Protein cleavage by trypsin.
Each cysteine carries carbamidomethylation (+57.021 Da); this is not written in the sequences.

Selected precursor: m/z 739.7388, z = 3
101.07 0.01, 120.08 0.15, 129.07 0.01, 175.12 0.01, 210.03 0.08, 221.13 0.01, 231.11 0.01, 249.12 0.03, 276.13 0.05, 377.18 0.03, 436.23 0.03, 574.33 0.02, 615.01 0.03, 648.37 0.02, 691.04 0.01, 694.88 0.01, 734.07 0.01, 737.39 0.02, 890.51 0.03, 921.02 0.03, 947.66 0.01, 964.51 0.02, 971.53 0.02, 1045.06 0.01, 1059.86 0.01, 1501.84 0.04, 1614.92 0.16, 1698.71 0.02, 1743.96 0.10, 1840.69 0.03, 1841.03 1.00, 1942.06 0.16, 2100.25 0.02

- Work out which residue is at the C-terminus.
  It is arginine (R).

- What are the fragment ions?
  m/z 175.12: y1+
m/z 436.23: y3+
m/z 648.37: y5+
m/z 890.51: y7+
m/z 694.88: y11++
m/z 1501.84: y12+
m/z 1614.92: y13+
m/z 1743.96: y14+
m/z 1841.03: y15+
m/z 921.02: y15++
m/z 1942.06: y16+
m/z 971.53: y16++
m/z 1045.06: y17++
m/z 129.07: b2+
m/z 276.13: b3+
m/z 377.18: b4+
m/z 101.07: a2+
m/z 734.07: p-NH3+++
m/z 221.13: int. FT-CO
m/z 231.11: int. FT-H2O
m/z 249.12: int. FT
m/z 120.08: imm F

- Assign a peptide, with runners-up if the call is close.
  GAFTPELLNRIDEIVLFNR (confidence 0.99)

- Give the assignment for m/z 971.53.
  The ion observed at m/z 971.53 is y16++. It represents the last 16 residues (TPELLNRIDEIVLFNR), charge 2+.